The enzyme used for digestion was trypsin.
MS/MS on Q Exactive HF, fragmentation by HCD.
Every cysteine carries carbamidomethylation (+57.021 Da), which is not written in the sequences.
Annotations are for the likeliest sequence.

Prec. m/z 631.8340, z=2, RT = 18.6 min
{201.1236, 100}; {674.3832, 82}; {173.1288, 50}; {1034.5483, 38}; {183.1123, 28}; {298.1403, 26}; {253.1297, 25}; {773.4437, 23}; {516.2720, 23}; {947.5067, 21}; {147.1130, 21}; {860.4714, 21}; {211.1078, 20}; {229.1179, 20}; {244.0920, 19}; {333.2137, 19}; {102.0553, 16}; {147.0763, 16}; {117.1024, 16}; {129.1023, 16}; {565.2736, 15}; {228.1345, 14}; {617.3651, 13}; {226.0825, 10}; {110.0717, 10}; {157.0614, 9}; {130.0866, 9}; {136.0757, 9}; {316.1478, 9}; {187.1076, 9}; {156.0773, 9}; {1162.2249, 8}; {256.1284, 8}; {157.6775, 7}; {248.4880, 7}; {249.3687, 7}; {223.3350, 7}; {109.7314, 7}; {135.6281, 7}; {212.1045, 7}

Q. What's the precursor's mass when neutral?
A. From (m/z − 1.00728) × 2 we get 1261.653 Da.

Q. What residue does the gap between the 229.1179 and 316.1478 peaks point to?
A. Delta = 87.0299; match: serine (S) (residue mass 87.0320).

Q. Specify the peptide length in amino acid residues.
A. Number of residues: 14.

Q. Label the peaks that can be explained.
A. 102.0553: a1 | 129.1023: y1-H2O | 130.0866: y1-NH3 | 147.1130: y1 | 187.1076: VS internal | 201.1236: a2 | 211.1078: b2-H2O | 228.1345: GAV internal | 229.1179: b2 | 298.1403: b3-H2O | 316.1478: b3 | 333.2137: y3 | 617.3651: y7 | 674.3832: y8 | 773.4437: y9 | 860.4714: y10 | 947.5067: y11 | 1034.5483: y12

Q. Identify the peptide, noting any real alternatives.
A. {"EVSSSVGGGAVSVK": "very high, 99%"}

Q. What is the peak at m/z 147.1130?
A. m/z 147.1130, ion y1, the last residue (K), charge 1+.